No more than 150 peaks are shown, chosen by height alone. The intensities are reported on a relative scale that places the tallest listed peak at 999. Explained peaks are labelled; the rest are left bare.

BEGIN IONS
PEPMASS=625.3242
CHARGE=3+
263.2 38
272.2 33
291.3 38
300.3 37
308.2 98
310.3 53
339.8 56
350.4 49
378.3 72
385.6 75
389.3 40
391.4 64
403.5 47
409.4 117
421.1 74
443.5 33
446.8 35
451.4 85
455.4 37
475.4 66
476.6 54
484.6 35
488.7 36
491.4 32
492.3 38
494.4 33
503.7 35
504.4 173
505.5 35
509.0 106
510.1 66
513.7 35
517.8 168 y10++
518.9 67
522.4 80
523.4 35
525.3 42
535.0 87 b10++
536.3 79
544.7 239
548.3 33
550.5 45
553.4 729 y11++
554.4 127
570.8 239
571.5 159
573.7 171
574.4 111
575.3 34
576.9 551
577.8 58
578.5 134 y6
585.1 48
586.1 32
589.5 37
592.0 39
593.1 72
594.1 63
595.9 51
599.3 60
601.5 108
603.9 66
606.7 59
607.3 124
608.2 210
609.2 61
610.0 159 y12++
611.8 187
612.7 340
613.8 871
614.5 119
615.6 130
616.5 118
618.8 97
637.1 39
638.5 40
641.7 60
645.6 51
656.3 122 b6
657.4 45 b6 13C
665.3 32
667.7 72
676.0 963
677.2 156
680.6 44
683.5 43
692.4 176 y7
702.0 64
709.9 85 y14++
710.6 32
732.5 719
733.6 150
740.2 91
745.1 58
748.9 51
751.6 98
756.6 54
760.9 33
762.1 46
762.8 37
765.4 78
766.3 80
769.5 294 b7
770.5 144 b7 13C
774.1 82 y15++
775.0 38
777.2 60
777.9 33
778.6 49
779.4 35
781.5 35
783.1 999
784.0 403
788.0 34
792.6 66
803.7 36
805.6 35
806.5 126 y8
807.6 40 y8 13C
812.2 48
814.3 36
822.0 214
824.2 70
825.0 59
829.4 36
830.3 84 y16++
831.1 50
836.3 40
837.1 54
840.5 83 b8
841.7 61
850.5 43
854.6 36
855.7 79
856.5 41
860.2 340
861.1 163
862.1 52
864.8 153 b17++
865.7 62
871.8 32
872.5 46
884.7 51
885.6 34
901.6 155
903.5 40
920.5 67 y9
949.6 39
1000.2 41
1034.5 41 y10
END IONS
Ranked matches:
1. ITIQEAIANNNNSLSSGK | 99%
Chemical formula: C77H132N24O30
Monoisotopic mass: 1872.9541 Da
Bond coverage: 11 of 17
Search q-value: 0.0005

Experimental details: The study covers Bathymodiolus thermophilus and Bathymodiolus azoricus. Sample details: material: gill tissue. Digested with trypsin. Low-resolution MS/MS; allow 0.5 m/z on fragment masses.